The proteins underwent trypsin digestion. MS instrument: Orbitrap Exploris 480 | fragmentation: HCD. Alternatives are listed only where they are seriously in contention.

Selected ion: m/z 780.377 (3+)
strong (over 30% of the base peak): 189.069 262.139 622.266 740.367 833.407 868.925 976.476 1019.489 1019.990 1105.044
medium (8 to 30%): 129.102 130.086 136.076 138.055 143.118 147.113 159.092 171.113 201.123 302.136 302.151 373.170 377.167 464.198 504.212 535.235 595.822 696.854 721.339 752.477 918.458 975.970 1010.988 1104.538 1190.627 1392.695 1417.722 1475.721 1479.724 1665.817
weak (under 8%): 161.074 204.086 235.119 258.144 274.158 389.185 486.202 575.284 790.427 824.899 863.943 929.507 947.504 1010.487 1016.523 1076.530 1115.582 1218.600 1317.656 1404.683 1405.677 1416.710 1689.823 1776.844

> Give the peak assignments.
| m/z | ion |
|---|---|
| 147.113 | y1 +K |
| 262.139 | y2 +D |
| 377.167 | y3 +D |
| 464.198 | y4 +S |
| 535.235 | y5 +A |
| 622.266 | y6 +S |
| 721.339 | y7 +V |
| 947.504 | y9 +LI |
| 1190.627 | y11 +SR |
| 595.822 | y11 2+ |
| 1392.695 | y13 +SD |
| 696.854 | y13 2+ |
| 1479.724 | y14 +S |
| 740.367 | y14 2+ |
| 1665.817 | y15 +W |
| 833.407 | y15 2+ |
| 868.925 | y16 2+ +A |
| 918.458 | y17 2+ +V |
| 975.970 | y18 2+ +D |
| 1019.489 | y19 2+ +S |
| 1104.538 | y21 2+ +GI |
| 189.069 | b2 +MG |
| 302.151 | b3 +I |
| 389.185 | b4 +S |
| 504.212 | b5 +D |
| 129.102 | y1-H2O |
| 130.086 | y1-NH3 |
| 824.899 | y15-NH3 2+ |
| 1010.487 | y19-H2O 2+ |
| 486.202 | b5-H2O |
| 161.074 | a2 |
| 274.158 | a3 |
| 143.118 | int(GI-CO) |
| 171.113 | int(GI) |
| 201.123 | int(IS) |
| 258.144 | int(GIS) |
| 302.136 | int(SDV) |
| 373.170 | int(GISD) |
| 159.092 | immonium W |
| 976.476 | y18 2+ M+1 |
| 1010.988 | y19-H2O 2+ M+1 |
| 1019.990 | y19 2+ M+1 |
| 1105.044 | y21 2+ M+1 |

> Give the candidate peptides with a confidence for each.
MGISDVAWSSDSRLIVSASDDK
Probability: 0.99

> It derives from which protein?
WD repeat-containing protein 5 (LOC113494496, A0A7E5VKD8), residues 100 to 121.

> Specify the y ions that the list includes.
y1, y2, y3, y4, y5, y6, y7, y9, y11, y13, y14, y15, y16, y17, y18, y19 and y21.